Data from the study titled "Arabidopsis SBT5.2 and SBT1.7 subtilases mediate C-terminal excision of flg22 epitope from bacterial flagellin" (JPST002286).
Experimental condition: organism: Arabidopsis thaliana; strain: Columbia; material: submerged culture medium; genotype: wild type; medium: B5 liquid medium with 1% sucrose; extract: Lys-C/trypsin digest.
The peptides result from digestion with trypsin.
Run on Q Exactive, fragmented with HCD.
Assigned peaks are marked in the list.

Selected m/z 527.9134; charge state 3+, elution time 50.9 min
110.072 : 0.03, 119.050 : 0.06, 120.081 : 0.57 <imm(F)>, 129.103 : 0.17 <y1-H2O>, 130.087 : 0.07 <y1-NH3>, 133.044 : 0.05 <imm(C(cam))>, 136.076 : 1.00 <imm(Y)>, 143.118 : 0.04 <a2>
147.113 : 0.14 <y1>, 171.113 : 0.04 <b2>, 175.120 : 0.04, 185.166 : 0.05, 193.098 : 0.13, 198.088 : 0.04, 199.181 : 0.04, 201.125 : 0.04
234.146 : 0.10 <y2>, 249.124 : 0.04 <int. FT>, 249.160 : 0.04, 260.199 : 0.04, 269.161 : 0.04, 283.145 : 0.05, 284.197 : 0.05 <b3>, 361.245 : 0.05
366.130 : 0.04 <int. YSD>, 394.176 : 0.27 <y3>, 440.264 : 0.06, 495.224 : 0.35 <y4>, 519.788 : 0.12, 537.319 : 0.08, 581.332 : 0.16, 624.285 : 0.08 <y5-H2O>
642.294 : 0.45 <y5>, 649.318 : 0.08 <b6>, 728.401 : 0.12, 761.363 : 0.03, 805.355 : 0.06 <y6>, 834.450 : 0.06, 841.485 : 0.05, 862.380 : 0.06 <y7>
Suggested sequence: LGIYSDAGYFTC[Carbamidomethyl]SK
Chance of being right: 0.99
Formula: C71H104N16O23S
Monoisotopic mass: 1580.7181 Da
Mass error: +0.2 ppm
Explained intensity: 73%
Backbone bonds with an ion: 10 of 13
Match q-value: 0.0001
Measured neutral mass: 1580.718 Da
Order not shown by the fragments: L1-G2, Y4-D6
Another precursor seems to contribute: QSLFGYTLK, 2+, precursor 528.79. Ions: y2 (260.199), y3 (361.245), y5 (581.332), y6 (728.401), y7 (841.485)